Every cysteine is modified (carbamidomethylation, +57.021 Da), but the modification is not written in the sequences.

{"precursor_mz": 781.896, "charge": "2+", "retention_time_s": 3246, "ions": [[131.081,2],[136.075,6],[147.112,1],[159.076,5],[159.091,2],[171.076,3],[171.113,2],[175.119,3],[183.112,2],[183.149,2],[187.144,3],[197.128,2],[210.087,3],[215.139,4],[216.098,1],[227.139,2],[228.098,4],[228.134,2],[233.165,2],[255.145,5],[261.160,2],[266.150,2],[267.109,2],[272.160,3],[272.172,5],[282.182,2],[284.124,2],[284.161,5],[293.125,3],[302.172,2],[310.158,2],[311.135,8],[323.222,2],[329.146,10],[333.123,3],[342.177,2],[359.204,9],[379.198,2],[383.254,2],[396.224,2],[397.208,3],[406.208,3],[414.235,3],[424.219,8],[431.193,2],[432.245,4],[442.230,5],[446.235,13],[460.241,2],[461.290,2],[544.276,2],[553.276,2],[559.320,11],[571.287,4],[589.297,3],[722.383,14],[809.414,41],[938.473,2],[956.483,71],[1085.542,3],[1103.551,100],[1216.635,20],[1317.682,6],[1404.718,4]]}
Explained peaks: 1103.551 [y9] | 956.483 [y8] | 809.414 [y7] | 1216.635 [y10] | 722.383 [y6] | 446.235 [y4] | 559.320 [y5] | 329.146 [b4-H2O] | 359.204 [y3] | 136.075 [immonium Y] | 1317.682 [y11] | 272.172 [y2] | 284.161 [internal-STL-H2O] | 442.230 [b5-H2O] | 159.076 [b2] | 255.145 [y2-NH3] | 228.098 [b3-H2O] | 1404.718 [y12] | 432.245 [a5] | 215.139 [internal-TL] | 175.119 [y1] | 187.144 [internal-TL-CO] | 1085.542 [y9-H2O] | 589.297 [b6-H2O] | 938.473 [y8-H2O] | 261.160 [internal-LF] | 342.177 [y3-NH3] | 233.165 [internal-LF-CO] | 131.081 [a2] | 197.128 [internal-TL-H2O] | 302.172 [internal-STL] | 460.241 [b5]
Best candidate: GTSTLFFSYLSSPR
Confidence in the match: 99%
Modifications: none
Molecular formula: C72H107N17O22
Matched intensity: 81%
Bonds covered: 12 of 13
Neutral mass: 1561.777 Da
Termini: one end was not made by the enzyme
Order not shown by the fragments: G1-T2

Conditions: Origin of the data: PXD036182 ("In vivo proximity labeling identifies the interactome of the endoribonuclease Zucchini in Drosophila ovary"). The sample comes from Drosophila melanogaster. Recorded for this sample: material: ovary; genotype: transgenic Zucchini-TurboID; treatment: bait: Zucchini-TurboID; extract: streptavidin-enriched biotinylated peptides. Enzyme: trypsin. Acquisition: HCD on Orbitrap Eclipse.